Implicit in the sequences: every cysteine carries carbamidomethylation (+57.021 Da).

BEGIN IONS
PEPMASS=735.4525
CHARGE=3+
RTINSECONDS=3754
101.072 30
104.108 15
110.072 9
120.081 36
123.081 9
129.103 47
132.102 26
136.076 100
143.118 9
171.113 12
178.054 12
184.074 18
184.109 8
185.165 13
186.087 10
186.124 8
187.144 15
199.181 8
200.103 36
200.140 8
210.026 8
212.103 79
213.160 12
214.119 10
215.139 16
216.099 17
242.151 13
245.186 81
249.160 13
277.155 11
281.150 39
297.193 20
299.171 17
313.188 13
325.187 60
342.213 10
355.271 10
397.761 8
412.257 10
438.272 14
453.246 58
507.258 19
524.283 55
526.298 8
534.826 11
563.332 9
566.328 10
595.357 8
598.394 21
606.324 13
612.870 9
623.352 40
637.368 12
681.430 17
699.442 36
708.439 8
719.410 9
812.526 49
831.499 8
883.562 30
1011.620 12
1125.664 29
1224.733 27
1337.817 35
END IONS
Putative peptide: KLLSGVTIAQGGVLPNIQAVLL (very strong)
Intensity explained: 51% | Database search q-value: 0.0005 | Cleavage: one end was not made by the enzyme | Residues the ladder does not order: K1-L3, S4-V6, P15-I17, Q18-V20
Fragment matches:
y2	245.186
int. LPN	325.187
int. PNIQ	453.246
int. PNIQA	524.283
b8	812.526
int. PNIQAV	623.352
b7	699.442
b14	1337.817
imm Q	101.072
b9	883.562
b12	1125.664
b13	1224.733
y1	132.102
b6	598.394
int. QAV	299.171
b7-H2O	681.430
int. LPNI	438.272
int. IAQ	313.188
b10	1011.620
b11++	534.826
int. GGV	214.119
int. IQAV	412.257
b3	355.271
b13++	612.870
b12++	563.332
b8-H2O++	397.761
b17++	831.499

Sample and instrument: The sample comes from Macrostomum lignano. Experimental condition: strain: DV1; material: tail tissue; extract: deglycosylated. The enzyme used for digestion was Lys-N. Spectra from Q Exactive, fragmentation method HCD.